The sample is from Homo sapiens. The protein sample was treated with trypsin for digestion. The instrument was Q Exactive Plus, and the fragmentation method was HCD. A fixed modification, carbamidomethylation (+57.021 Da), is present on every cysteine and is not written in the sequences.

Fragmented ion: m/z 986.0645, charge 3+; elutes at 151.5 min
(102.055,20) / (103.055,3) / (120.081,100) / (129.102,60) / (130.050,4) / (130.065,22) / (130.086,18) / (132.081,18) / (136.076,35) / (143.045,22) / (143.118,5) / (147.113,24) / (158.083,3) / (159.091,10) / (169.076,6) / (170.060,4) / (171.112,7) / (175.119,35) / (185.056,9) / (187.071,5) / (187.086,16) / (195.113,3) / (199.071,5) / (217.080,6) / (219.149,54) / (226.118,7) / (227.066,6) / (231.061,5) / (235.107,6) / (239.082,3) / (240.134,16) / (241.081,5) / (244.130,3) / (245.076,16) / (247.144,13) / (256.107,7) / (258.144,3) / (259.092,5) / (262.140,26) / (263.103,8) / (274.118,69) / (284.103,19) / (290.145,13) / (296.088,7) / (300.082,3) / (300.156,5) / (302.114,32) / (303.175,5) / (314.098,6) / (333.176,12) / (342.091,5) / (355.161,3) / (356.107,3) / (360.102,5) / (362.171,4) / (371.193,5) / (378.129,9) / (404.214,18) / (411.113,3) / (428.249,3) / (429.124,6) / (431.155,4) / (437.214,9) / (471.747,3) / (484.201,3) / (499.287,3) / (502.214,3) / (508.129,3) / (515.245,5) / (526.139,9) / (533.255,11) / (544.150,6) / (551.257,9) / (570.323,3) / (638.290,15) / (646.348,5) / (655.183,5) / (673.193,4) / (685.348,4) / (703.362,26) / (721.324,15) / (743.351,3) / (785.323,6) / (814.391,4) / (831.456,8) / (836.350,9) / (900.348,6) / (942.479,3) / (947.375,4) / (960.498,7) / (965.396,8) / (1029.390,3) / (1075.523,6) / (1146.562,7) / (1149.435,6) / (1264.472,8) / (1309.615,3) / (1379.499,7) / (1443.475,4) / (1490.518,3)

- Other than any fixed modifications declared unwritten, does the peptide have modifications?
  Yes, the peptide has phosphorylation on S6.

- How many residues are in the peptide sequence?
  The peptide is 25 residues long.

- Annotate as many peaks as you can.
  120.081 is imm F, 129.102 is y1-H2O, 219.149 is a2, 136.076 is imm Y, 703.362 is y7, 262.140 is y2, 147.113 is y1, 102.055 is imm E, 130.086 is y1-NH3, 404.214 is y4, 247.144 is b2, 333.176 is y3, 533.255 is y5, 378.129 is internal FDD, 831.456 is y8, 960.498 is y9, 1146.562 is y11, 1075.523 is y10, 342.091 is internal DDE-H2O, 360.102 is internal DDE, 300.156 is internal GLE, 371.193 is internal GLEA, 515.245 is y5-H2O, 685.348 is y7-H2O, 362.171 is b3, 244.130 is y2-H2O, 942.479 is y9-H2O, 1309.615 is y12, 471.747 is y9-H2O^2+, 428.249 is internal EKGL, 502.214 is internal DEKE

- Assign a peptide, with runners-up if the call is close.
  1. VFDDES(+79.97)DEKEDEEYADEKGLEAADK [90%]
2. VFDDESDEKEDEEY(+79.97)ADEKGLEAADK [5%]
Positional isomers that this scan does not fully resolve.

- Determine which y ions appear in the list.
  y1, y2, y3, y4, y5, y7, y8, y9, y10, y11 and y12.

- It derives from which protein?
  17S U2 SnRNP complex component HTATSF1 (HTATSF1, O43719), residues 637 to 661.

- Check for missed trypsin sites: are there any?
  2 in total, after K9 and K18.